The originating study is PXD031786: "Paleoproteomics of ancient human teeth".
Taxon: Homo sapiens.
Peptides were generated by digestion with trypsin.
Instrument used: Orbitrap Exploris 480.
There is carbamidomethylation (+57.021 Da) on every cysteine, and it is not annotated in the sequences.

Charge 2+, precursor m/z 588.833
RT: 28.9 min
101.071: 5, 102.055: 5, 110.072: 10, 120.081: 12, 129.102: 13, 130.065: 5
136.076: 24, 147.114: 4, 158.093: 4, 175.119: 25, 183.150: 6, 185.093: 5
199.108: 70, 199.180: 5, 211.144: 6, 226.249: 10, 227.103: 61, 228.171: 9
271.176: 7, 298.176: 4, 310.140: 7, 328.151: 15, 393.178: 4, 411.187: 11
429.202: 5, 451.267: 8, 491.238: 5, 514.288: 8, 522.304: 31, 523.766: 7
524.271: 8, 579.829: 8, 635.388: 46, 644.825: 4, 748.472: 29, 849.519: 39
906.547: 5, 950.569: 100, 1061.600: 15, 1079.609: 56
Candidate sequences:
1) PETTLLAYLR (confidence 99%)
Formula: C54H89N13O16 | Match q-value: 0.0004 | Protein's organism: Homo sapiens | Observed mass: 1175.651 Da
Ion assignments: y_1 175.119; y_3 451.267; y_4 522.304; y_5 635.388; y_6 748.472; y_7 849.519; y_8 950.569; y_9 1079.609; b_2 227.103; b_3 328.151; b_4 429.202; y_1-NH3 158.093; y_2-NH3 271.176; y_9-H2O 1061.600; b_3-H2O 310.140; b_4-H2O 411.187; b_5-H2O 524.271; a_2 199.108; p-H2O²⁺ 579.829; immonium E 102.055; immonium Y 136.076